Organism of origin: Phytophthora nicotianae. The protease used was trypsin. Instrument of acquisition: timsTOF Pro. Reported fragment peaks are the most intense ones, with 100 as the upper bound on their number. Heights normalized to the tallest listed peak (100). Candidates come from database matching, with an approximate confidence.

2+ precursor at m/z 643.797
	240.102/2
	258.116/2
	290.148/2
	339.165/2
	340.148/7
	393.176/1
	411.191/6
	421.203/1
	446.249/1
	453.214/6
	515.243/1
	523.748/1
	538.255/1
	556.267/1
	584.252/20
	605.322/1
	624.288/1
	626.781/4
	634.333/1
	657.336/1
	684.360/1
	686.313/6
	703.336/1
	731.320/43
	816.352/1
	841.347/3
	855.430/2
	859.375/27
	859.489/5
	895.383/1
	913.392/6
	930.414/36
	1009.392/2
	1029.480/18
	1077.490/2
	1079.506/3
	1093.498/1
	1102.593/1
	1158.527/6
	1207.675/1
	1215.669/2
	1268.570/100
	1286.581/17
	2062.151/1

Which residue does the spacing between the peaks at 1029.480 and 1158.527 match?
The gap equals 129.047 and corresponds to glutamate (E), which has a residue mass of 129.043.

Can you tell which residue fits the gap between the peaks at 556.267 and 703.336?
Peak-to-peak difference 147.069; matches phenylalanine (F), residue mass 147.068.

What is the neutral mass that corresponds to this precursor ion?
Multiplying (m/z − 1.00728) by 2 gives a neutral mass of 1285.579 Da.

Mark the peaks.
ion	m/z
y2 +DR	290.148
y3 +Y	453.214
y4 +M	584.252
y5 +F	731.320
y6 +Q	859.375
y7 +A	930.414
y8 +V	1029.480
y8^2	515.243
y9 +E	1158.527
b5	556.267
b6 +F	703.336
y7-NH3	913.392
b2-H2O	240.102
b3-H2O	339.165
b3-NH3	340.148
b4-NH3	411.191
b5-H2O	538.255
b6-NH3	686.313
prec	1286.581

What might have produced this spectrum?
QEVAQFMYDR (99%)

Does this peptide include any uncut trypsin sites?
The peptide contains none.